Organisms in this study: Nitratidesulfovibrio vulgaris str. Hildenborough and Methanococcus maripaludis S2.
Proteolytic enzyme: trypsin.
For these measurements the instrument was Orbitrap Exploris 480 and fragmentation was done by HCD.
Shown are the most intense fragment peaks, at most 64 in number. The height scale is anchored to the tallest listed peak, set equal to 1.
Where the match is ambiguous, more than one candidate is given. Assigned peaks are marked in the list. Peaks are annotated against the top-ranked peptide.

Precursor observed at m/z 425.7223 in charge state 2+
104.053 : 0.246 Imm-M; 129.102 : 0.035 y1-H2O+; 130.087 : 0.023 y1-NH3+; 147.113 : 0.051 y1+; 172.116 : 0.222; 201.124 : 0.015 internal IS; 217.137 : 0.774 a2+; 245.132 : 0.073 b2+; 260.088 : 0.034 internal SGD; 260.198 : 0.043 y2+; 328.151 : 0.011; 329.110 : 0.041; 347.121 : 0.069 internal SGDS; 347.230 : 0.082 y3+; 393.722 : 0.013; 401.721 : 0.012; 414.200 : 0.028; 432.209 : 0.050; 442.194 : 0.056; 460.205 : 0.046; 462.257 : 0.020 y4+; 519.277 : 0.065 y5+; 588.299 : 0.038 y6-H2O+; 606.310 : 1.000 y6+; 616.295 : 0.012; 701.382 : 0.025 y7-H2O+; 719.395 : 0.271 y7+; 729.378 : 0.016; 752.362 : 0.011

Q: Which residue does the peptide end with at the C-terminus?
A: K, that is, lysine.

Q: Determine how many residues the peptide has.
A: Its length is 8 residues.

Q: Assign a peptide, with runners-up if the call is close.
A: MISGDSLK
Certainty: 99%
Lower-ranked matches: none found

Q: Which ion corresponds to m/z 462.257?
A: The annotation at m/z 462.257 is y4+, which stands for the last 4 residues (DSLK), charge 1+.

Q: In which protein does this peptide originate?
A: Cell division protein SepF (MMP1643, Q6LWR4, Methanococcus maripaludis), residues 8 to 15.